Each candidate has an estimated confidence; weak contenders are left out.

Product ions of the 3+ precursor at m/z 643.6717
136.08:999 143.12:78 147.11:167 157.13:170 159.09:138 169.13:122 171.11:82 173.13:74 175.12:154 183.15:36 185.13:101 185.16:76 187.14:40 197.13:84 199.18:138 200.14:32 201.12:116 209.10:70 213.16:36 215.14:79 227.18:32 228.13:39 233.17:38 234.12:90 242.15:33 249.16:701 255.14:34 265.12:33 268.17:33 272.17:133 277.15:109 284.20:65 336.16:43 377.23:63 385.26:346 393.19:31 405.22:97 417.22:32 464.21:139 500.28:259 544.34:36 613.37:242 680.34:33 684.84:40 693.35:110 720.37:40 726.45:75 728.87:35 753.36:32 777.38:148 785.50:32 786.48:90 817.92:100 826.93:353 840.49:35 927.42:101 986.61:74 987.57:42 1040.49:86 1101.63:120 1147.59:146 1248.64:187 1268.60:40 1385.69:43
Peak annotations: 136.08 -> imm. Y; 143.12 -> internal VA-CO; 169.13 -> internal PV-CO; 171.11 -> internal VA; 175.12 -> y(1); 197.13 -> internal PV; 199.18 -> internal LL-CO; 200.14 -> internal NL-CO; 209.10 -> internal AH; 227.18 -> internal LL; 228.13 -> internal NL; 249.16 -> a(2); 255.14 -> y(2)-NH3; 268.17 -> internal PVA; 272.17 -> y(2); 277.15 -> b(2); 385.26 -> y(3); 405.22 -> internal PVAH; 500.28 -> y(4); 613.37 -> y(5); 684.84 -> y(11)-NH3 2+; 693.35 -> y(11) 2+; 720.37 -> y(12)-NH3 2+; 726.45 -> y(6); 728.87 -> y(12) 2+; 817.92 -> y(14)-H2O 2+; 826.93 -> y(14) 2+; 840.49 -> y(7); 987.57 -> y(8); 1147.59 -> y(9); 1248.64 -> y(10); 1385.69 -> y(11)
Peptide: YLPVAHTC(+57.02)FNLLDLPR
Estimated probability: 0.99
Modified residues: carbamidomethylation on C8 | Theoretical neutral mass: 1927.9978 Da | Error: -2.4 ppm | Intensity explained: 68% | Bond coverage: 13 of 15 | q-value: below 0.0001 | Protein match: HECT domain-containing protein (100118443, A0A7M7IWB2) | Species: Nasonia vitripennis | Order not shown by the fragments: Y1-L2, P3-V4

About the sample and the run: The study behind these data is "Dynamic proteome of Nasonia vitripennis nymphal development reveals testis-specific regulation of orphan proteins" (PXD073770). This sample is of Nasonia vitripennis origin. Protease: trypsin. MS/MS acquired on Q Exactive HF.